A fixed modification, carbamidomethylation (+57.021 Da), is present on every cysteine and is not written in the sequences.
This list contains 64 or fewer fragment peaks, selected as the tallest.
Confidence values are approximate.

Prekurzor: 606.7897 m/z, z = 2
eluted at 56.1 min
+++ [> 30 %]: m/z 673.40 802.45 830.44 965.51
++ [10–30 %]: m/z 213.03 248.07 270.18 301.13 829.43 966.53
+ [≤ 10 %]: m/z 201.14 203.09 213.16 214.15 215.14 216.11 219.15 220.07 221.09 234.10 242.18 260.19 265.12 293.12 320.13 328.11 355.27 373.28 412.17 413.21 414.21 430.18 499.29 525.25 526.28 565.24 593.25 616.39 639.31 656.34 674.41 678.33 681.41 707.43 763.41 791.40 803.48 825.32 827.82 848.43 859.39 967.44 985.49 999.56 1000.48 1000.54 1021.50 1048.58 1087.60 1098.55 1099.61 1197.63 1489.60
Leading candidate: SCYEGGWLIK
Reliability: 0.99
Modifications: only the fixed ones | Cleavages seen: 6 of 9 | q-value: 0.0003 | Organism: Oncorhynchus mykiss
Fragment ions:
m/z 220.07: a2+
m/z 248.07: b2+
m/z 260.19: y2+
m/z 301.13: internal GGW
m/z 373.28: y3+
m/z 616.39: y5+
m/z 673.40: y6+
m/z 802.45: y7+
m/z 965.51: y8+

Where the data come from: In terms of species, the sample is from Oncorhynchus mykiss. Recorded for this sample: material: posterior intestinal mucosa; treatment: Yersinia ruckeri biotype 2 (A7959-11) bath exposure; time: 3 days post exposure; extract: FASP tryptic digest. Protease for the digest: trypsin. Tandem mass spectra were obtained on TripleTOF 5600.